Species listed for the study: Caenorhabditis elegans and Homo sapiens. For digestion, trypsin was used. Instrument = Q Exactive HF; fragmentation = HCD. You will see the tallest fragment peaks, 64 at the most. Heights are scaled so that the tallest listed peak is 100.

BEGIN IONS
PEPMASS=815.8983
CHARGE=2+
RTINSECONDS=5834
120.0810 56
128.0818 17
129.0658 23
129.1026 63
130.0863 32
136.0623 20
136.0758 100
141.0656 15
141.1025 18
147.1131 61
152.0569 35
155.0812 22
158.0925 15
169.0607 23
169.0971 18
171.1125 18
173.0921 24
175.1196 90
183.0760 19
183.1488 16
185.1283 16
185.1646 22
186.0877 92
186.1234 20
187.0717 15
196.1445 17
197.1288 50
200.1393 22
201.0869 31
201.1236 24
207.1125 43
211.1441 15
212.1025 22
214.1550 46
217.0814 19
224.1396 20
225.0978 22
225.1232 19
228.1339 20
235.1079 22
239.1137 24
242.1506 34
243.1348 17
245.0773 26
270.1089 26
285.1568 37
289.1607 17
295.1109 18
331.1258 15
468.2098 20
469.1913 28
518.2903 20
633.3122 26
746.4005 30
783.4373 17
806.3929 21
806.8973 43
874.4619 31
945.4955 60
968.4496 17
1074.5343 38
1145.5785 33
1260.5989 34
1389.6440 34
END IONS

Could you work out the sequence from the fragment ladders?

Given a precursor m/z of 815.8983 and a charge of 2+, the neutral mass equals 1629.782 Da.

y-ion series, C-terminus onward, starting at 19.018 (water plus a proton):
y1 175.1196: +156.1018 = R
y2 289.1607: +114.0411 = N
y? 633.3122: +344.1515 = a gap (residues unknown)
y? 746.4005: +113.0883 = L/I
y? 874.4619: +128.0614 = Q
y? 945.4955: +71.0336 = A
y? 1074.5343: +129.0388 = E
y? 1145.5785: +71.0442 = A
y? 1260.5989: +115.0204 = D
y? 1389.6440: +129.0451 = E
Remainder from the last y ion to MH+: 241.15 = a gap that fits L/I + Q (order open)

That gives <241.15>EDAEAQL<344.1515>NR; these steps do not settle the rest. Read L as L or I.

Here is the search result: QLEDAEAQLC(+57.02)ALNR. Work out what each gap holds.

The gap of 241.15 is QL, calculated 241.143.
The gap of 344.1515 is C(+57.02)AL, calculated 344.152.
Calculated mass 1629.778 Da; observed 1629.782 Da.

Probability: 0.99
Fragment ions: 158.0925: y1-NH3, 175.1196: y1, 214.1550: a2, 224.1396: b2-H2O, 225.1232: b2-NH3, 242.1506: b2, 289.1607: y2, 468.2098: b4-H2O, 469.1913: b4-NH3, 633.3122: y5, 746.4005: y6, 806.8973: precursor-H2O^2+, 874.4619: y7, 945.4955: y8, 1074.5343: y9, 1145.5785: y10, 1260.5989: y11, 1389.6440: y12